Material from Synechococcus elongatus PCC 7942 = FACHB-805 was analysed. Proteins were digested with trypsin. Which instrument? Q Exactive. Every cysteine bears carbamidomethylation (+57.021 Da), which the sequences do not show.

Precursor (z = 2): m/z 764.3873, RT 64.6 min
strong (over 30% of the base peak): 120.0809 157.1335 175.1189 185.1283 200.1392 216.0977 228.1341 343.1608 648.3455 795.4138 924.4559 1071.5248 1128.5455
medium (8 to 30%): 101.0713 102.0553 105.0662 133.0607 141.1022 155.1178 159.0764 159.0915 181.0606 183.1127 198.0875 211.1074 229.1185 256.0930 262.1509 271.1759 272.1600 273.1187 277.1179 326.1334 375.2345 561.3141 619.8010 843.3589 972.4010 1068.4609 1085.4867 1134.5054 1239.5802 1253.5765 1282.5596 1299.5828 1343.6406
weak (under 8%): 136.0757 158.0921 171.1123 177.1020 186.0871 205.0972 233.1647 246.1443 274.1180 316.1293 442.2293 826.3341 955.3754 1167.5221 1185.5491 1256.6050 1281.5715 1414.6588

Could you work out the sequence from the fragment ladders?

With m/z 764.3873 and charge 2+, the precursor has a neutral mass of 1526.760 Da.

y series, C-terminal end first, starting from the mass of water plus a proton (19.018):
y1 175.1189: +156.1011 = R
y2 262.1509: +87.0320 = S
y3 375.2345: +113.0836 = L/I
y4 561.3141: +186.0796 = W
y5 648.3455: +87.0314 = S
y6 795.4138: +147.0683 = F
y7 924.4559: +129.0421 = E
y8 1071.5248: +147.0689 = F
y9 1128.5455: +57.0207 = G
y10 1256.6050: +128.0595 = Q
y11 1343.6406: +87.0356 = S
From the final y ion to the whole peptide (MH+): 184.13 = a gap, perhaps A + L/I

Stepping through the b ions from the N-terminus, beginning from a proton (1.007):
b2 185.1283: +184.1210 = a gap, perhaps A + L/I
b3 272.1600: +87.0317 = S

These steps get as far as (184.1210 Da)SQGFEFSWLSR, leaving the gaps open. Any L could be I.

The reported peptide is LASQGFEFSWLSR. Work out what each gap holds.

The gap of 184.1210 is LA, calculated 184.121.
Total: 1526.752 Da calculated, 1526.760 Da from the precursor.

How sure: 99%
Annotation: {"101.0713": "Imm-Q", "102.0553": "Imm-E", "120.0809": "Imm-F", "157.1335": "a2", "158.0921": "y1-NH3", "159.0764": "int. AS", "159.0915": "Imm-W", "175.1189": "y1", "177.1020": "int. GF-CO", "185.1283": "b2", "186.0871": "int. QG", "198.0875": "int. SQ-H2O", "205.0972": "int. GF", "216.0977": "int. SQ", "262.1509": "y2", "272.1600": "b3", "273.1187": "int. SQG", "274.1180": "int. SW", "277.1179": "int. FE", "375.2345": "y3", "561.3141": "y4", "619.8010": "y10-H2O++", "648.3455": "y5", "795.4138": "y6", "924.4559": "y7", "1071.5248": "y8", "1128.5455": "y9", "1239.5802": "y10-NH3", "1256.6050": "y10", "1343.6406": "y11"}